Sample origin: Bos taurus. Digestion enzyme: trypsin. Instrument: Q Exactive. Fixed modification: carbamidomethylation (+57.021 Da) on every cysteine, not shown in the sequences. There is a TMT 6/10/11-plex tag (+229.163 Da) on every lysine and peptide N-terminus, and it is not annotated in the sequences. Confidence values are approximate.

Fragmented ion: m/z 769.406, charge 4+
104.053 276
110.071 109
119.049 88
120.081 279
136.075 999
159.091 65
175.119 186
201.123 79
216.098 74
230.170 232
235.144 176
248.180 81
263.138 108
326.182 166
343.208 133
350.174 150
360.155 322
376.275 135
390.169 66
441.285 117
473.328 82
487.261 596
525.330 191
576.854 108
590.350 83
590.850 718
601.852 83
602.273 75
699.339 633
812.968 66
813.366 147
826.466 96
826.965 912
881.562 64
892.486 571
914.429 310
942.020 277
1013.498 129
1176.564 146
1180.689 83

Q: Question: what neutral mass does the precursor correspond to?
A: 3073.595 Da, which is the difference m/z − 1.00728 multiplied by 4.

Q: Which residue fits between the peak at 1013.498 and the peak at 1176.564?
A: The spacing comes out at 163.066. That corresponds to tyrosine (Y), residue mass 163.063.

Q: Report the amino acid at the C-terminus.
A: Arginine [R].

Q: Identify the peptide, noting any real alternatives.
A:
1) FFKPAMPFDLM[Oxidation]VYVTNPDGSPAR (prob. 99%)

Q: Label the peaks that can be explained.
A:
M immonium: 104.05
F immonium: 120.08
Y immonium: 136.08
y1: 175.12
int. VT: 201.12
int. TN: 216.10
cleaved tag: 230.17
int. VY-CO: 235.14
int. VY: 263.14
y3-NH3: 326.18
y3: 343.21
y7++: 350.17
int. PFD: 360.16
b3++: 441.29
y5: 487.26
b5++: 525.33
b6++: 590.85
y7: 699.34
b10++: 826.97
b3: 881.56
y9: 914.43
y10: 1013.50
y11: 1176.56
b6: 1180.69